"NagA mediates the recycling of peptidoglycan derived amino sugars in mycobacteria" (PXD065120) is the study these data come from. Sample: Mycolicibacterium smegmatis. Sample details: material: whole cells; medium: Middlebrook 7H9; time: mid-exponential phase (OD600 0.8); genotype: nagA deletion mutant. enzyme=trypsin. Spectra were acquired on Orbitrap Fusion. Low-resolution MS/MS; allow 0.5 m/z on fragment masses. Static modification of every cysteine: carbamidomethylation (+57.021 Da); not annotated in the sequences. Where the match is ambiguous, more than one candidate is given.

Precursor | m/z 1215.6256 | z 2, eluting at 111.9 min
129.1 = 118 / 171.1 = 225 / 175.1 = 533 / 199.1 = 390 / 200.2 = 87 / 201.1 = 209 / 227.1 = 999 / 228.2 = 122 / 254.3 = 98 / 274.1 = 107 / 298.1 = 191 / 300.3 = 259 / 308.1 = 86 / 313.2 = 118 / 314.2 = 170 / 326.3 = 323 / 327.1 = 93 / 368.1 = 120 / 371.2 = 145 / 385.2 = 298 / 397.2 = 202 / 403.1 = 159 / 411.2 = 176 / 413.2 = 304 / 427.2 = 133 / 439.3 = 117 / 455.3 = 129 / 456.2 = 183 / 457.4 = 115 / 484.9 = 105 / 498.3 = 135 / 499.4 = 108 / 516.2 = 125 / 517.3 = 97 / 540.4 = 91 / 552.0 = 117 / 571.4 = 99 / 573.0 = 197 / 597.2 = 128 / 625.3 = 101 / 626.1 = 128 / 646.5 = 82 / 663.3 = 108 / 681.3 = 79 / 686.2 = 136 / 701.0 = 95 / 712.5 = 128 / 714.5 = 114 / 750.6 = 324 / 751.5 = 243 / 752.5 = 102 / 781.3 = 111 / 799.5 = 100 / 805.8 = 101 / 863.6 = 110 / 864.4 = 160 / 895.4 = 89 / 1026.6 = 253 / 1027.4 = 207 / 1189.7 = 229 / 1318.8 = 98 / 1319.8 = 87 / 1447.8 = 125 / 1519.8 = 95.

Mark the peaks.
ion	m/z
y1+	175.1
a2+	199.1
b2+	227.1
b3+	326.3
y3-H2O+	385.2
b4+	397.2
y3+	403.1
a5+ or y4-H2O+	498.3
b6+	597.2
y5+	663.3
y6+	750.6
b8-H2O+	781.3
b8+	799.5
y7+	863.6
y8+	1026.6
y8+ isotope	1027.4
y9+	1189.7
y11+	1447.8

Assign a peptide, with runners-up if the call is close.
LLVAEASDIAEEYYISFLLDR
Match probability: 0.99

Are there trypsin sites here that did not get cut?
No site was missed.